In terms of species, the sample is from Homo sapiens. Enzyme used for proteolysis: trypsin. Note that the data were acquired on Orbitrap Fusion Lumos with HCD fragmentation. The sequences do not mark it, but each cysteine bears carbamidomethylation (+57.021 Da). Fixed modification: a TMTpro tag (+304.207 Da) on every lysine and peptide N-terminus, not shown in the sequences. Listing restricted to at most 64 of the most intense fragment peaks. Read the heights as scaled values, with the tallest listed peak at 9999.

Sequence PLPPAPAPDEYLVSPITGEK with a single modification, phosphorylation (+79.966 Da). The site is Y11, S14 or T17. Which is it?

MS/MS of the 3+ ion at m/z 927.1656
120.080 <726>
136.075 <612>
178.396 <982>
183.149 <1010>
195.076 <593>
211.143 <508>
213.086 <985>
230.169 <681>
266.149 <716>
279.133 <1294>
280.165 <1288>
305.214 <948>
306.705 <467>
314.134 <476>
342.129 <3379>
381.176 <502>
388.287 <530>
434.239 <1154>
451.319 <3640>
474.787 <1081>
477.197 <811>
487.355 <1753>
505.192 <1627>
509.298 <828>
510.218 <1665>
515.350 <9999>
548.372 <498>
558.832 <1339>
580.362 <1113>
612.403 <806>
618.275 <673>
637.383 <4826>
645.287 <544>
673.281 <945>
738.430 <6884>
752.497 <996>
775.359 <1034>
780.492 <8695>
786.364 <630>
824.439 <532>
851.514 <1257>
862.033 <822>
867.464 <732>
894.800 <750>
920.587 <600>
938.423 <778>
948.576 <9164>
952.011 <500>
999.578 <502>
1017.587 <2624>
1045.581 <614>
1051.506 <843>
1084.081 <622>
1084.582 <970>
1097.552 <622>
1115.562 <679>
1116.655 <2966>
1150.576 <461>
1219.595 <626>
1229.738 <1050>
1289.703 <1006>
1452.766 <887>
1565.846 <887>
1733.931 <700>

Ion evidence (y7 at 1115.562, b11 at 1452.766 and b12 at 1565.846) fits S14, not Y11. Evidence: y6^2 at 474.787, y4 at 738.430 and y5 at 851.514. Fits S14. Does not fit T17. It is on S14, making the peptide PLPPAPAPDEYLVS[Phospho]PITGEK.

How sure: 0.99
Assignments: 136.075 is imm Y | 183.149 is int(LP-CO) | 211.143 is int(LP) | 213.086 is int(PD) | 266.149 is int(PPA) | 305.214 is tag ion | 342.129 is int(PDE) | 381.176 is int(PAPD) | 434.239 is int(PPAPA) | 451.319 is y1 | 474.787 is y6^2 | 487.355 is a2 | 505.192 is int(PDEY) | 509.298 is y7-H3PO4^2 | 510.218 is int(PAPDE) | 515.350 is b2 | 558.832 is y8-H3PO4^2 | 580.362 is y2 | 612.403 is b3 | 618.275 is int(PDEYL) | 637.383 is y3 | 673.281 is int(PAPDEY) | 738.430 is y4 | 752.497 is a5 | 780.492 is b5 | 851.514 is y5 | 867.464 is y13-H3PO4^2 | 920.587 is a7 | 948.576 is b7 | 1017.587 is y7-H3PO4 | 1084.081 is y18-H3PO4^2 | 1084.582 is y18-H3PO4^2 13C | 1097.552 is y7-H2O | 1115.562 is y7 | 1116.655 is y8-H3PO4 | 1229.738 is y9-H3PO4 | 1289.703 is b10 | 1452.766 is b11 | 1565.846 is b12 | 1733.931 is b14-H3PO4